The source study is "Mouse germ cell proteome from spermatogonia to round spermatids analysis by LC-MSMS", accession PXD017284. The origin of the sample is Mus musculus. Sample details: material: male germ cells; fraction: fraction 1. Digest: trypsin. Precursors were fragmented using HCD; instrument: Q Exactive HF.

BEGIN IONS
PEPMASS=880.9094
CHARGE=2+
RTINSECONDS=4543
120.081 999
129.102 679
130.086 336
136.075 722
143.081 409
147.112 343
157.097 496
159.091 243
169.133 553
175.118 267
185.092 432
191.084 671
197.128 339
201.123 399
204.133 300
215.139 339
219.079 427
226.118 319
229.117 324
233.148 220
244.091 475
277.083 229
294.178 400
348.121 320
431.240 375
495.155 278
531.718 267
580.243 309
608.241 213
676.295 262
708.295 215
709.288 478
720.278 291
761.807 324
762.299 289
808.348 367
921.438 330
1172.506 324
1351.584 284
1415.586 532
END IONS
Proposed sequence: SMEM(ox)LVEHQAQDILT (confidence 99%)
Elemental formula: C73H121N19O27S2
Calculated monoisotopic mass: 1759.8121 Da
Precursor mass error: -4.4 ppm
Matched intensity: 27%
Cleavages seen: 7 of 14
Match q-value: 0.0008
Organism: Mus musculus
Residues the ladder does not order: S1-M2, V6-A10, Q11-D12, L14-T15
Ions assigned: 191.084 a2 | 1415.586 b12 | 219.079 b2 | 215.139 y2-H2O | 1172.506 b10 | 348.121 b3 | 580.243 a5 | 1351.584 b12-CH4SO | 495.155 b4 | 233.148 y2 | 708.295 b12(2+) | 608.241 b5